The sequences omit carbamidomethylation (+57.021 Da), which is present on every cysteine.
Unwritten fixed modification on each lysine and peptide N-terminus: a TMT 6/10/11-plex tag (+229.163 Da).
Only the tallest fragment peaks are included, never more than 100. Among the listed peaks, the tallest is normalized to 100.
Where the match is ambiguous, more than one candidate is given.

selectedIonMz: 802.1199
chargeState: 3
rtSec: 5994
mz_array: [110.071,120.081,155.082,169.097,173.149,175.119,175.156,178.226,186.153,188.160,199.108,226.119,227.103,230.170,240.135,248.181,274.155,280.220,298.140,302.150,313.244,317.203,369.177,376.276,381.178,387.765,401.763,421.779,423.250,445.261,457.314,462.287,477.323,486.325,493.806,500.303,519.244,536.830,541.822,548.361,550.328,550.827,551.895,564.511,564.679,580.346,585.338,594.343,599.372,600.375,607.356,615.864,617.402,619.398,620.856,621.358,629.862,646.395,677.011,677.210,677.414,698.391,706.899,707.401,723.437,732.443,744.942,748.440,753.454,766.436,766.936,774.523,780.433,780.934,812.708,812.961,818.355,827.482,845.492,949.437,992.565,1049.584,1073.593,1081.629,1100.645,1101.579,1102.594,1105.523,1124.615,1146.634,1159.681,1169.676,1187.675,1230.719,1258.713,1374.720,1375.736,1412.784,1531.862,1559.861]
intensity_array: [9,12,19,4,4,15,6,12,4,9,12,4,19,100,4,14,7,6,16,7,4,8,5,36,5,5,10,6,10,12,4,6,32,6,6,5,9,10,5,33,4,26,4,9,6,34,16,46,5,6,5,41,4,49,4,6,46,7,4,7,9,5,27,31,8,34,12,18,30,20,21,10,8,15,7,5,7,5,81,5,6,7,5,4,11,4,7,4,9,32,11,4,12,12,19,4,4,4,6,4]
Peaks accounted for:
y1+ +K	376.28
y2+ +T	477.32
y3+ +A	548.36
y4+ +A	619.40
y5+ +E	748.44
y6+ +P	845.49
y6++	423.25
y7+ +F	992.57
y8+ +G	1049.58
y9+ +P	1146.63
b1+ +S	317.20
b2+ +Q	445.26
b3++ +K	401.76
b5++ +PS	493.81
b6+ +N	1100.65
b6++	550.83
b7+ +S	1187.68
b7++	594.34
b8+ +A	1258.71
b8++	629.86
b10+ +PG	1412.78
b10++	706.90
b11+ +F	1559.86
b11++	780.43
y6-H2O+	827.48
b6-H2O++	541.82
b7-H2O+	1169.68
b7-H2O++	585.34
b8-H2O++	620.86
b10-NH3++	698.39
a3+	774.52
a7+	1159.68
a8+	1230.72
a11+	1531.86
int PG	155.08
int AP	169.10
int PE-CO	199.11
int APG	226.12
int PE	227.10
int PEA	298.14
int PGF	302.15
int PEAA	369.18
int QK	486.33
imm(F)	120.08
cleaved tag	230.17
b8-H2O++ isotope	621.36
b10++ isotope	707.40
ID: SQKPSNSAPGFPEAATK [confident]
PTMs: only the fixed ones
Chemical formula: C98[13C]12H177N24[15N]3O32
Monoisotopic mass: 2403.3367 Da
Mass error: +0.5 ppm
Share of listed intensity explained: 64%
Bond coverage: 15 of 16
Source protein: 2'-5'-oligoadenylate synthase 3 (Oas3, Q8VI93)
Location: 378-394
Taxon: Mus musculus

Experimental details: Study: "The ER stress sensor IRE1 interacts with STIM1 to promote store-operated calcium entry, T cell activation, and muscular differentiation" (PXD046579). Sample source (organism): Mus musculus. Enzyme used for proteolysis: trypsin. Spectra from Orbitrap Fusion Lumos, fragmentation method HCD.